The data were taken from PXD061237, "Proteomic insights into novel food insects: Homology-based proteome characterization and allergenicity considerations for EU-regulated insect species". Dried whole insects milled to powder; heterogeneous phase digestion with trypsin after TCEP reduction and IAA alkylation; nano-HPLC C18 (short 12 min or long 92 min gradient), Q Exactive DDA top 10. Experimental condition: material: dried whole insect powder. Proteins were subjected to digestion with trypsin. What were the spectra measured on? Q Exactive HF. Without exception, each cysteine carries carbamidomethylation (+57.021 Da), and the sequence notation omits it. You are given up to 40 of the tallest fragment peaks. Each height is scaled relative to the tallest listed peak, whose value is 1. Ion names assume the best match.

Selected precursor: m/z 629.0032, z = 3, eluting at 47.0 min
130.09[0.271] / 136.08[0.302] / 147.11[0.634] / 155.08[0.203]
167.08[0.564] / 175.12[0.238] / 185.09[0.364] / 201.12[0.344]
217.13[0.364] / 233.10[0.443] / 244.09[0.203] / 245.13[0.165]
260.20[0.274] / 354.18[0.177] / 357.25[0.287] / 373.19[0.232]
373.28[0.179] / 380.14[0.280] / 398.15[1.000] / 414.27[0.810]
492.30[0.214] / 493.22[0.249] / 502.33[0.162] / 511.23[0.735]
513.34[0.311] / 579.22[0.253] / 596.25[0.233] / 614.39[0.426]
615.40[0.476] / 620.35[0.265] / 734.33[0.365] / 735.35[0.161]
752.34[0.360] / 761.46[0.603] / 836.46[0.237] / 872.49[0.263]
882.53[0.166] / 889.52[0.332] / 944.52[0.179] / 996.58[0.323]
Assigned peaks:
m/z 398.15: b3
m/z 414.27: y4
m/z 511.23: b4
m/z 147.11: y1
m/z 761.46: y7
m/z 167.08: internal SP-H2O
m/z 233.10: a2
m/z 614.39: y6
m/z 734.33: b7-H2O
m/z 185.09: internal SP
m/z 217.13: internal PF-CO
m/z 752.34: b7
m/z 201.12: internal TV
m/z 889.52: y8
m/z 513.34: y5
m/z 357.25: y3
m/z 380.14: b3-H2O
m/z 260.20: y2
m/z 130.09: y1-NH3
m/z 872.49: y8-NH3
m/z 493.22: b4-H2O
m/z 373.19: internal PFQ
m/z 155.08: internal PG
m/z 245.13: internal PF
Top candidate: EMHIPGSPFQFTVGPLK 0.99
Precursor mass error: +14.5 ppm
From protein: Calponin-homology (CH) domain-containing protein (HERILL_LOCUS7323, A0A7R8UQY8)
Position in protein: 1990-2006
Neutral mass: 1883.988 Da
Residues the ladder does not order: E1-H3, P5-S7, P8-F9